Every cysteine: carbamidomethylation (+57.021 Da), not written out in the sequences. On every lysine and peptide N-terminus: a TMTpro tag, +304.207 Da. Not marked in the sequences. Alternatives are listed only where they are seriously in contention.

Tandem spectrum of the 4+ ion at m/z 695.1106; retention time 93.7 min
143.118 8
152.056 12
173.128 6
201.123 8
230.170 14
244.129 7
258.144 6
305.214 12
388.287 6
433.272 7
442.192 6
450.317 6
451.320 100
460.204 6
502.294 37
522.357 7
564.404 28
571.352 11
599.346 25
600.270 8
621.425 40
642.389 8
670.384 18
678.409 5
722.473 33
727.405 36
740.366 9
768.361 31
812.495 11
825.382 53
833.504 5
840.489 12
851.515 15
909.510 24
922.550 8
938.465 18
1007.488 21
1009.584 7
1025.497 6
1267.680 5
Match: QS(+79.97)PAGISLGSDISGNSAETGLK (0.99)
Monoisotopic mass: 2776.4141 Da | Intensity explained: 81% | Backbone bonds with an ion: 14 of 21 | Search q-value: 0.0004 | From protein: AP-4 complex subunit epsilon-1 (Ap4e1, Q80V94) | Protein positions: 674-695 | Species: Mus musculus
Explained peaks:
internal-IS-CO	173.128
internal-IS	201.123
internal-GIS	258.144
cleaved tag	305.214
b1	433.272
y1	451.320
b2-H3PO4	502.294
y2	564.404
b3-H3PO4	599.346
b2	600.270
y3	621.425
b4-H3PO4	670.384
y4	722.473
b5-H3PO4	727.405
a4	740.366
b4	768.361
b5	825.382
y5-H2O	833.504
b6-H3PO4	840.489
y5	851.515
y6	922.550
b6	938.465
b7-H2O	1007.488
y7	1009.584
b7	1025.497
y10	1267.680

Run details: Sampled organism(s): Mus musculus. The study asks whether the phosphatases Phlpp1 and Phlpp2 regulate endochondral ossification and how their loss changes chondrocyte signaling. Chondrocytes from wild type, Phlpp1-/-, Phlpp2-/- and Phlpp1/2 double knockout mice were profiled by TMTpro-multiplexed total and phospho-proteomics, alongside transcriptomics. Protease: trypsin. Measurements were performed with Orbitrap Fusion Lumos as the instrument.